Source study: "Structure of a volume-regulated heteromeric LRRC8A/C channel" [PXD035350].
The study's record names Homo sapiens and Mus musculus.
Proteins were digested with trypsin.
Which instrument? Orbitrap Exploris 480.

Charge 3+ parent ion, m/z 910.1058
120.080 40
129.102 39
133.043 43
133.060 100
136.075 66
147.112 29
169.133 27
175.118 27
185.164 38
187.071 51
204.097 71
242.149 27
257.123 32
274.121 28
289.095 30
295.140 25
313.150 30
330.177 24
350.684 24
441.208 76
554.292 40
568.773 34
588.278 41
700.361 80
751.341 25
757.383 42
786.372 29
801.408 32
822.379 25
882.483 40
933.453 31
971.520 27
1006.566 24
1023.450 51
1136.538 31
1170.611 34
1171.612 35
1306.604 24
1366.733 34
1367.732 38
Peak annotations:
120.080	imm F
133.043	imm C(cam)
133.060	y1
136.075	imm Y
187.071	y2-NH3
204.097	y2
295.140	PSQ-H2O internal
313.150	PSQ internal
441.208	PSQQ internal
554.292	PSQQI internal
568.773	b10²⁺
588.278	b5
751.341	b6
757.383	y7
822.379	b7
1023.450	b9
1136.538	b10
1306.604	b12-H2O
Leading candidate: KEMAQYASNITSVLC(cam)QFPSQQIAN [0.90]
Backbone bonds with an ion: 8 of 23; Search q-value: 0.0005